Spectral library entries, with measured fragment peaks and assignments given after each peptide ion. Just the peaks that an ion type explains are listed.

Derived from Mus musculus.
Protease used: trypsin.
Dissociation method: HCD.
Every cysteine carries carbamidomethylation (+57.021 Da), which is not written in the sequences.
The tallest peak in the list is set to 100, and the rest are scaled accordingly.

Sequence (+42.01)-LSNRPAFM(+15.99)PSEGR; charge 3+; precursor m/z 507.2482
- 120.08/72 "imm. F"
- 128.11/64 "a1"
- 175.12/28 "y1"
- 191.12/23 "int. AF-CO"
- 219.11/9 "int. AF"
- 232.14/22 "y2"
- 273.14/12 "y5(2+)"
- 341.19/9 "b6(2+)"
- 448.22/18 "y4"
- 485.92/20 "precursor-CH4SO(3+)"
- 545.27/100 "y5"
- 607.31/15 "y11-CH4SO(2+)"
- 639.30/14 "y11(2+)"
- 650.82/40 "y12-CH4SO(2+)"
- 681.37/22 "b6"
- 682.82/27 "y12(2+)"
- 800.44/11 "a7"
- 828.44/30 "b7"
Reliability: probable, 85%